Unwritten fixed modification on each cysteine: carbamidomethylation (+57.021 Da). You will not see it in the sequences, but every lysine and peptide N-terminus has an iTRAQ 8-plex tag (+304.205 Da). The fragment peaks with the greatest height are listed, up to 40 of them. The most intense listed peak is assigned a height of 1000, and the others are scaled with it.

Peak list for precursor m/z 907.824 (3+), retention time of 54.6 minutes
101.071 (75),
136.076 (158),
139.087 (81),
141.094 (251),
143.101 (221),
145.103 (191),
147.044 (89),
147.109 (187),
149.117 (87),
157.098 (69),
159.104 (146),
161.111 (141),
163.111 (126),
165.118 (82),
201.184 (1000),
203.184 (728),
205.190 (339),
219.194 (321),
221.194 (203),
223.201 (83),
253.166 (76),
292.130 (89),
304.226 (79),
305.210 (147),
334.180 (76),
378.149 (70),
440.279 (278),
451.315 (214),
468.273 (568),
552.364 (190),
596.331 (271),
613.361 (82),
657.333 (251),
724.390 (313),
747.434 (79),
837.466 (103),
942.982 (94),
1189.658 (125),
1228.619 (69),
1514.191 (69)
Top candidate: YQQLFEDIRGQSDTAITK
Assignment confidence: 90%
Modified residues: only the fixed ones
Elemental formula: C106[13C]14H193N31[15N]2O38
Matched intensity: 33%
Bond coverage: 8 of 17
Protein match: DNA replication licensing factor MCM4 (Mcm4, A6JSR9)
Residues whose order the peaks leave open: F5-D7, I8-D13, T14-I16
Fragment matches: Q immonium 101.071, Y immonium 136.076, intact tag 305.210, a1 440.279, y1 451.315, b1 468.273, y2 552.364, b2 596.331, b3 724.390, y11²⁺ 747.434, b4 837.466, b13²⁺ 942.982, b7 1228.619

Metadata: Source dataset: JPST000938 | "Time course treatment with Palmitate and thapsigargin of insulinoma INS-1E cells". The sample originates from Rattus rattus. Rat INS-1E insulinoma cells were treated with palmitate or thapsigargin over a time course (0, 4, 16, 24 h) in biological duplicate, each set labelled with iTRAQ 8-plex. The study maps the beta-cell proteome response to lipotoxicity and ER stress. Recorded for this sample: material: INS-1E insulinoma cells; strain: INS-1E. Proteolytic enzyme: trypsin. Mass spectrometer: LTQ Orbitrap Velos. Fragmentation method: HCD.